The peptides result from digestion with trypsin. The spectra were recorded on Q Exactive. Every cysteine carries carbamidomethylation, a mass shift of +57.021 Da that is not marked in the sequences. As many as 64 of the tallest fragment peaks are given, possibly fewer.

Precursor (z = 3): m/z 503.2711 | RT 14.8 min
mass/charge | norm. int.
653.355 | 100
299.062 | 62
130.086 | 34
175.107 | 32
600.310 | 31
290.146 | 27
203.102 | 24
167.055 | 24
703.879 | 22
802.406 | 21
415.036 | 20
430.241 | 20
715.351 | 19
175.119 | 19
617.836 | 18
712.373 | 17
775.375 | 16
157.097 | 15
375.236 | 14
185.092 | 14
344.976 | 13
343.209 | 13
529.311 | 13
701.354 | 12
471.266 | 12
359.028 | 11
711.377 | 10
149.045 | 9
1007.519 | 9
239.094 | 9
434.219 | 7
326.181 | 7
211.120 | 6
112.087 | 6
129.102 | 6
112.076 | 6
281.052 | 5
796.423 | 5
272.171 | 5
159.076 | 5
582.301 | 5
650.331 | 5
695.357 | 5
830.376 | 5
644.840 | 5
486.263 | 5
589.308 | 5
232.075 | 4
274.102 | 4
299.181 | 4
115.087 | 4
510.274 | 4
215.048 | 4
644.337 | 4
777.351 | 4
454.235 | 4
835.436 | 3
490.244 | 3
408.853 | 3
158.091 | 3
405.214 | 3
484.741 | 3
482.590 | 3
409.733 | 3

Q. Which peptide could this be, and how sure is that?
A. TTAARPNPVEQPAR
Assignment confidence: confident, 99%

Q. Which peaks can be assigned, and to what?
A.
y12^2 653.355
a2 175.107
y5 600.310
b2 203.102
y13^2 703.879
y1 175.119
y11^2 617.836
b7 712.373
b2-H2O 185.092
y3 343.209
y4 471.266
y9 1007.519
y3-NH3 326.181
R-NH3 immonium 112.087
y7 796.423
y5-H2O 582.301
y12-NH3^2 644.840
AAR internal 299.181
y1-NH3 158.091
b8^2 405.214

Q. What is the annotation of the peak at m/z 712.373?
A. The peak at m/z 712.373 belongs to b7, i.e. the first 7 residues (TTAARPN), charge 1+.

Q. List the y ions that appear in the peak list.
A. y1, y3, y4, y5, y7, y9, y11, y12 and y13.

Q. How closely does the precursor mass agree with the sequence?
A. Calculated m/z 503.2707 implies an error of +0.8 ppm.

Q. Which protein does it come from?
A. WD-repeat protein (FRAAL0698, Q0RST7), residues 339 to 352.